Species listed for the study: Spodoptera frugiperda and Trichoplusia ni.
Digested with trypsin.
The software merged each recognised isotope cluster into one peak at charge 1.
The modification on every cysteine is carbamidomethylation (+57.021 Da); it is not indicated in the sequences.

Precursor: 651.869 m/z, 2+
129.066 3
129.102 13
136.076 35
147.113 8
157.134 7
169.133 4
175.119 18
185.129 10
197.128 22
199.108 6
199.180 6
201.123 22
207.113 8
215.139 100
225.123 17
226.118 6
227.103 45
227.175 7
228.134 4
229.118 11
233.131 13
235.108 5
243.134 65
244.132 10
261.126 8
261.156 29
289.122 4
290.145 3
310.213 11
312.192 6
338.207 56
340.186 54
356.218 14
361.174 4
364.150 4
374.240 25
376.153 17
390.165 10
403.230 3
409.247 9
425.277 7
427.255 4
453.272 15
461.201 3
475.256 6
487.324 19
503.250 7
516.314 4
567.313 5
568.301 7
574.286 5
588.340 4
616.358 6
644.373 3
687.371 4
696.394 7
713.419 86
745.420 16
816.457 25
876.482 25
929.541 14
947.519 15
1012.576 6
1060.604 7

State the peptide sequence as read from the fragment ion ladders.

The precursor has m/z 651.869 and charge 2+, which gives a neutral mass of 1301.723 Da.

y ladder, read from the C-terminal end, beginning with water plus a proton (19.018):
y1 147.113: +128.095 = K
y2 261.156: +114.043 = N
y3 374.240: +113.084 = L/I
y4 487.324: +113.084 = L/I
y6 713.419: +226.095 = a gap that could be E + P
y7 876.482: +163.063 = Y
y8 947.519: +71.037 = A
y9 1060.604: +113.085 = L/I
Last y ion to MH+: 242.13 = a gap that could be E + L/I, or K + N

From the N-terminus, the b series, with one proton (1.007) as its origin:
b2 243.134: +242.127 = a gap that could be E + L/I, or K + N
b3 356.218: +113.084 = L/I
b4 427.255: +71.037 = A
b6 687.371: +260.116 = a gap that could be L/I + M(+15.99), or P + Y

The complement of y 713.419 lies 97.05 from b 687.371: P
The complement of y 487.324 lies 129.04 from b 687.371: E

The steps fix [gap 242.127]LAYPELLNK, where a mass stands for residues that they leave open. Leu and Ile weigh the same, so both are written L.

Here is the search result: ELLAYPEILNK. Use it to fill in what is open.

242.127 = EL (calculated 242.127)
The whole peptide comes to 1301.723 Da, against 1301.723 measured.

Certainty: very high
Peak annotations: y1-H2O at 129.10, Y immonium at 136.08, y1 at 147.11, internal LA-CO at 157.13, internal LA at 185.13, internal PE-CO at 199.11, internal LL-CO at 199.18, internal AY-CO at 207.11, a2 at 215.14, b2-H2O at 225.12, internal PE at 227.10, internal LL at 227.18, internal LN at 228.13, internal AY at 235.11, b2 at 243.13, y2-NH3 at 244.13, internal YP at 261.13, y2 at 261.16, b3-H2O at 338.21, internal PEI at 340.19, b3 at 356.22, y3 at 374.24, internal YPE at 390.17, b4-H2O at 409.25, b4 at 427.26, internal PEIL at 453.27, internal AYPE at 461.20, y4 at 487.32, internal YPEI at 503.25, internal PEILN at 567.31, b6 at 687.37, y6-NH3 at 696.39, y6 at 713.42, y7 at 876.48, y8 at 947.52, y9 at 1060.60